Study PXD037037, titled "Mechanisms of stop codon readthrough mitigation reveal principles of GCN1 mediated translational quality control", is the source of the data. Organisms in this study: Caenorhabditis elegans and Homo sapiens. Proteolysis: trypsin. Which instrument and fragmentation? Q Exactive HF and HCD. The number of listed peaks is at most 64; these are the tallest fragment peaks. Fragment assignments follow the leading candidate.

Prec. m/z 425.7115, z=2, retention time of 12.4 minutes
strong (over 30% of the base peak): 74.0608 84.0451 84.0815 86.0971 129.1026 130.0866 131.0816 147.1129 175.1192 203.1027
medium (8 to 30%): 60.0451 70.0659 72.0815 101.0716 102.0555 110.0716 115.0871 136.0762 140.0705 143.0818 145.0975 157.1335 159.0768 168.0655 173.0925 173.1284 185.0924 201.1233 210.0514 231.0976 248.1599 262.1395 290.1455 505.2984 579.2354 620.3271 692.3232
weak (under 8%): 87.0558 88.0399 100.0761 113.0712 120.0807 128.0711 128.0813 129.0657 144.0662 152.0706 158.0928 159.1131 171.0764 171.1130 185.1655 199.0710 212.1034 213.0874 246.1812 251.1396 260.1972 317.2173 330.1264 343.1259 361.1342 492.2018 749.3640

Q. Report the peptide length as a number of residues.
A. Peptide length = 8 residues.

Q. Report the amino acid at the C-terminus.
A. Lysine (K)

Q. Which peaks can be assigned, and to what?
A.
mz,ion
147.11,y1
260.20,y2
317.22,y3
505.30,y5
620.33,y6
749.36,y7
231.10,b2
129.10,y1-H2O
130.09,y1-NH3
201.12,y4-NH3++
213.09,b2-H2O
74.06,a1
203.10,a2
361.13,int DSTG
60.05,imm. S
84.05,imm. E-H2O
84.08,imm. K-NH3
86.10,imm. L/I
88.04,imm. D
102.06,imm. E

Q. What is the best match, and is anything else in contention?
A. TEDSTGLK
Probability: 0.99

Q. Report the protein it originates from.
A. Protein transport protein Sec61 subunit beta (sec-61.b, Q95XS2, Caenorhabditis elegans), residues 43 to 50.